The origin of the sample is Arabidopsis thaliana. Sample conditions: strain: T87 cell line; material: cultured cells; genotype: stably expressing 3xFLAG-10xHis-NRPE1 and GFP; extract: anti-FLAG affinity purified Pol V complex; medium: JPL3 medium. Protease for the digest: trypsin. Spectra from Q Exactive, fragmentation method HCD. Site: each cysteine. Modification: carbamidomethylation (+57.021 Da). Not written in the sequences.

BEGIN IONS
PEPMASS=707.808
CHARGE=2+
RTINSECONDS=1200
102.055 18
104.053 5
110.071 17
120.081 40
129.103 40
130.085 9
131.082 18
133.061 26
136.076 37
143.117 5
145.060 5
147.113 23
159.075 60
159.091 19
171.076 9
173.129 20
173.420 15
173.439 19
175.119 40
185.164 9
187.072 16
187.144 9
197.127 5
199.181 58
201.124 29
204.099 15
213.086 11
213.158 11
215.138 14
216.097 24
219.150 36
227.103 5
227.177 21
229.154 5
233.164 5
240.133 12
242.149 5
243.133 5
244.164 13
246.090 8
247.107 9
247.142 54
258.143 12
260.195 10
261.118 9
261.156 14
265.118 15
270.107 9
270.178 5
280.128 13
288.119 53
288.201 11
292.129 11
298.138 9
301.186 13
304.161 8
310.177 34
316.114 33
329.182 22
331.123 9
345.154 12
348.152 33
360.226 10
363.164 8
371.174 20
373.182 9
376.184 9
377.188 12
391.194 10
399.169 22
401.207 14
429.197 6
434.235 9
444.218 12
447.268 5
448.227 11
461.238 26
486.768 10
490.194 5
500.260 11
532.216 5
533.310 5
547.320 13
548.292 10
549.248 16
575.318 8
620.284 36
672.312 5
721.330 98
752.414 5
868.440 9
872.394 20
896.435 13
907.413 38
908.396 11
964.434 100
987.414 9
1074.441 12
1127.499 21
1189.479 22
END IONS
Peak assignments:
m/z 175.119: y1
m/z 304.161: y2
m/z 549.248: y4
m/z 620.284: y5
m/z 721.330: y6
m/z 907.413: y7
m/z 964.434: y8
m/z 1127.499: y9
m/z 159.075: b2
m/z 288.119: b3
m/z 532.216: y4-NH3
m/z 270.107: b3-H2O
m/z 490.194: b5-H2O
m/z 131.082: a2
m/z 102.055: imm E
m/z 104.053: imm M
m/z 136.076: imm Y
m/z 159.091: imm W
Proposed peptides: {"TGEYGWTANMER": "very strong, 99%"}
PTMs: none
Chemical formula: C60H87N17O21S
Monoisotopic mass: 1413.5983 Da
Bond coverage: 9 of 11
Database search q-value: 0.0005
Termini: one end was not made by the enzyme